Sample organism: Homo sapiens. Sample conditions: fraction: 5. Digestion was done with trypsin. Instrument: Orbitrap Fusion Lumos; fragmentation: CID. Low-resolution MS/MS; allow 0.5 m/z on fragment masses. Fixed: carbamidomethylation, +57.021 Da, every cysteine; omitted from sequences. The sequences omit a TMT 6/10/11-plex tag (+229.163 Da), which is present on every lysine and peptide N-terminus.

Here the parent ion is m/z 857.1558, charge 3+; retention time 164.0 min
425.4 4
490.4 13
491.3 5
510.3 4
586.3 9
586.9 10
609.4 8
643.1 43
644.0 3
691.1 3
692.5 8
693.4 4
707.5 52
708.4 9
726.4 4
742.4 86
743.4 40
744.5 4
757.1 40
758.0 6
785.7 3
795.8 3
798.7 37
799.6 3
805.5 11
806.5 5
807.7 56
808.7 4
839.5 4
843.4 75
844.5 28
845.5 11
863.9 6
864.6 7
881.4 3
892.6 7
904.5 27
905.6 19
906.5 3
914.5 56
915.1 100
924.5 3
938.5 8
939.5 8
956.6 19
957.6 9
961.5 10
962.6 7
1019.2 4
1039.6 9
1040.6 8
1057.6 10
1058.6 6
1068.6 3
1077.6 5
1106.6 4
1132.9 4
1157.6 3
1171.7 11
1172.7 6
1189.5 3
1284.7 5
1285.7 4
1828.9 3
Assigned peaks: 490.4 = b2, 491.3 = b2 isotope, 586.3 = b9++, 643.1 = b10++, 707.5 = b11++, 742.4 = y6, 743.4 = y6 isotope, 757.1 = b12++, 798.7 = b13-H2O++, 805.5 = b5, 806.5 = b5 isotope, 807.7 = b13++, 843.4 = y7, 844.5 = y7 isotope, 904.5 = b6, 905.6 = b6 isotope, 914.5 = b15++, 938.5 = y8-H2O, 956.6 = y8, 957.6 = y8 isotope, 961.5 = b7, 962.6 = b7 isotope, 1039.6 = y9-H2O, 1057.6 = y9, 1058.6 = b8, 1171.7 = b9, 1172.7 = b9 isotope, 1284.7 = b10
Leading candidate: FIPSMVGPILEVTLTPEVELR
ID confidence: confident
Modifications: only the fixed ones
Molecular formula: C116[13C]4H198N25[15N]O33S
Precursor mass error: +0.6 ppm
Share of listed intensity explained: 72%
Bonds covered: 12 of 20
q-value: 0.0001
Precursor neutral mass: 2568.446 Da